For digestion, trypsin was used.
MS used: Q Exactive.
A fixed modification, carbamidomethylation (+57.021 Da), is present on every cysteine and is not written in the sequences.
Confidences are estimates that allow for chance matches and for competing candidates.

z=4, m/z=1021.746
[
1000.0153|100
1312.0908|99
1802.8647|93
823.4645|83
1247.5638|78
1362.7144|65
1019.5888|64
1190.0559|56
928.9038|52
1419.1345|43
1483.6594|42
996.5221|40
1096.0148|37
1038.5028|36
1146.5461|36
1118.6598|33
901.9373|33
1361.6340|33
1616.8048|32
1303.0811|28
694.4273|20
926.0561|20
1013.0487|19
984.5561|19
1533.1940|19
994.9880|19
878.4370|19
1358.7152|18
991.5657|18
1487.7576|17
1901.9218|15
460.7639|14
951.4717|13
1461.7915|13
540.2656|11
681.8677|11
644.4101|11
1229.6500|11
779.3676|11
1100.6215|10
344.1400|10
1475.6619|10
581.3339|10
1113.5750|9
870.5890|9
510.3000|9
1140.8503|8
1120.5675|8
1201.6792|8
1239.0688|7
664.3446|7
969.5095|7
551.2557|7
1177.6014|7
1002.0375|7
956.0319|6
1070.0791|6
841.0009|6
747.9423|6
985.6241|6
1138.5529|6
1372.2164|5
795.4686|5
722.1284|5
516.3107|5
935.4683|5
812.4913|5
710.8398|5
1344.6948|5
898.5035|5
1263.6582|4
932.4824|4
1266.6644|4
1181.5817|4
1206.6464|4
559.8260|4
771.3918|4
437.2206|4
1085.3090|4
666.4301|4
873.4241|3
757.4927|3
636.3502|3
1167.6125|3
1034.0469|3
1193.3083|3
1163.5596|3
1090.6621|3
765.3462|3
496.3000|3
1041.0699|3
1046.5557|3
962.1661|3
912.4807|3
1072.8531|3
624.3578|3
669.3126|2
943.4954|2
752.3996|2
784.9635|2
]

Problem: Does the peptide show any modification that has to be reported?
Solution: No, nothing to report.

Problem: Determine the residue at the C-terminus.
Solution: R = arginine.

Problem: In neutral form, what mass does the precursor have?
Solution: 4082.955 Da, where the mass equals 4 times (m/z − 1.00728).

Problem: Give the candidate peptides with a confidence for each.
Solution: VREPVIEPVVEDVEDSTDSSVGEEEEEDDLIKEIVR
Probability: 99%

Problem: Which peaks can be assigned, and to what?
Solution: 1312.09 -> y23++, 1802.86 -> y15, 823.46 -> b7, 1247.56 -> y22++, 1362.71 -> b12, 1019.59 -> b9, 1190.06 -> y21++, 1419.13 -> y25++, 1483.66 -> y26++, 1096.01 -> y19++, 1038.50 -> y18++, 1146.55 -> y20++, 1118.66 -> b10, 901.94 -> y15++, 1361.63 -> y24++, 1616.80 -> y13, 1303.08 -> y23-H2O++, 694.43 -> b6, 1533.19 -> y27++, 994.99 -> y17++, 1358.72 -> y11, 1487.76 -> y12, 1901.92 -> y16, 460.76 -> b8++, 951.47 -> y16++, 1461.79 -> b13, 540.27 -> int PVVED, 681.87 -> b12++, 644.41 -> y5, 1100.62 -> y9, 581.33 -> b5, 870.59 -> y7, 510.30 -> b9++, 1239.07 -> y22-NH3++, 795.47 -> a7, 516.31 -> y4, 559.83 -> b10++, 666.43 -> a6, 873.42 -> y14++, 757.49 -> y6, 1090.66 -> a10, 624.36 -> b11++

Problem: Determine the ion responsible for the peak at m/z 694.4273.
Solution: The identity of the m/z 694.4273 peak is b6: the first 6 residues (VREPVI), charge 1+.

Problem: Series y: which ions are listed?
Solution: y4, y5, y6, y7, y9, y11, y12, y13, y14, y15, y16, y17, y18, y19, y20, y21, y22, y23, y24, y25, y26 and y27.

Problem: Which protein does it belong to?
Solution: Similarity to ribosomal protein 30S subunit (Q9FLV3), residues 254 to 289; the same sequence is also encoded elsewhere (other genes: 1).

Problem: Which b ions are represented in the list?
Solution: b5, b6, b7, b8, b9, b10, b11, b12 and b13.